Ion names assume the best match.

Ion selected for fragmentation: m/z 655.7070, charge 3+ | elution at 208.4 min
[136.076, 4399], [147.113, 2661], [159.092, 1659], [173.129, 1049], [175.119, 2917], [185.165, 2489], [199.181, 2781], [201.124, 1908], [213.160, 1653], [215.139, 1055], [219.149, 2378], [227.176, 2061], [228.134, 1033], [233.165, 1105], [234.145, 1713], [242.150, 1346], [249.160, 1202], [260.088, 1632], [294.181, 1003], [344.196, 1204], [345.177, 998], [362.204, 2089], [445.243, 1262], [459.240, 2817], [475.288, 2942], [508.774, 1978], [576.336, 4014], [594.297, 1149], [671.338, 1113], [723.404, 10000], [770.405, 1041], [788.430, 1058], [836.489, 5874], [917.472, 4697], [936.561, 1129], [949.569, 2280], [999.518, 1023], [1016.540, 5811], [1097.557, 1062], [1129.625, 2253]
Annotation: 147.113 [y_1 +K]; 234.145 [y_2 +S]; 362.204 [y_3 +Q]; 475.288 [y_4 +L]; 576.336 [y_5 +T]; 723.404 [y_6 +F]; 836.489 [y_7 +L]; 949.569 [y_8 +L]; 788.430 [b_7]; 917.472 [b_8 +E]; 459.240 [b_8++]; 1016.540 [b_9 +V]; 508.774 [b_9++]; 1129.625 [b_10 +L]; 344.196 [y_3-H2O]; 345.177 [y_3-NH3]; 999.518 [b_9-NH3]; 219.149 [a_2]; 185.165 [int(VL-CO)]; 199.181 [int(LL-CO)]; 213.160 [int(VL)]; 215.139 [int(TL)]; 227.176 [int(LL)]; 228.134 [int(NL)]; 242.150 [int(LQ)]
Possible identities:
* FVEKGNLEVLLFTLQSK [0.99]
Modified residues: none
Intensity explained: 74%
Protein: Spectrin beta chain (beta-Spec, Q00963)
Protein positions: 352-368
Organism: Drosophila melanogaster
Neutral mass: 1964.099 Da
Order not fixed by the main ion series: F1-L7

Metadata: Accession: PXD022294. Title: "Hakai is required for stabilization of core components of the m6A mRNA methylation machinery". Source species: Drosophila melanogaster. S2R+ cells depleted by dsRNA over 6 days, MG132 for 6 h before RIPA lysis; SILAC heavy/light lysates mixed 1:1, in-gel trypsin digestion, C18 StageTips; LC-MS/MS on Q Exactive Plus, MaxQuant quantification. Conditions of this sample: strain: S2R+; material: cells; genotype: control knockdown (lacZ dsRNA). Enzymatic digestion was performed using trypsin. Peptides were fragmented with HCD and the spectra were recorded on Q Exactive Plus.